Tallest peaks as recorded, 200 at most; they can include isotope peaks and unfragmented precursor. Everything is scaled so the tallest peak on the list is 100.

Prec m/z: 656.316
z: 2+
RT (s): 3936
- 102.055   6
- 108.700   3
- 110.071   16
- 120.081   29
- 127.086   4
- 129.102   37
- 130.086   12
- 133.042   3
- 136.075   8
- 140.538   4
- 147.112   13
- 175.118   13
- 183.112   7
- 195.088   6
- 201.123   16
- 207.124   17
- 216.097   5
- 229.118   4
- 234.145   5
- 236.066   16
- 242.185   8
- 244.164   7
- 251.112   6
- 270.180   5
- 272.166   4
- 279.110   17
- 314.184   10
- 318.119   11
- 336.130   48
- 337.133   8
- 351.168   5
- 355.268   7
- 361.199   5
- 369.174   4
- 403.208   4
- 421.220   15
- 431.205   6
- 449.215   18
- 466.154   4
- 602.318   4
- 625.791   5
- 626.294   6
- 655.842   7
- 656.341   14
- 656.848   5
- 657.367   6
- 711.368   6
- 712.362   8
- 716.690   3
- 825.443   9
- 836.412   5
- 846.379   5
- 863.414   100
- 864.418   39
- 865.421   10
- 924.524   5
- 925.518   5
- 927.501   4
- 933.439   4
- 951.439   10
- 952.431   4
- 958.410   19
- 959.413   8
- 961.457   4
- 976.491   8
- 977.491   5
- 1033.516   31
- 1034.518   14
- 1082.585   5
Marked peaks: 110.071: immonium H, 136.075: immonium Y, 175.118: y1+, 195.088: internal-HG, 251.112: a2+, 279.110: b2+, 318.119: b3-H2O+, 336.130: b3+, 337.133: b3+ isotope, 361.199: y2+, 421.220: a4+, 431.205: b4-H2O+, 449.215: b4+, 846.379: y7-NH3+, 863.414: y7+, 864.418: y7+ isotope, 865.421: y7+ 2nd isotope, 933.439: b9-H2O+, 951.439: b9+, 976.491: y8+, 977.491: y8+ isotope, 1033.516: y9+, 1034.518: y9+ isotope
Top candidate: (+26)-DHGLPGYNAWR
Match confidence: 75%

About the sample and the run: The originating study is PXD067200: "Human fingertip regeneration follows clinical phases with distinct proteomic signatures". Biological source: Homo sapiens. The sample: material: wound fluid; clinical group: fingertip amputation wound; treatment: silicone finger cap. Protease used: trypsin. The spectra were recorded on Q Exactive HF.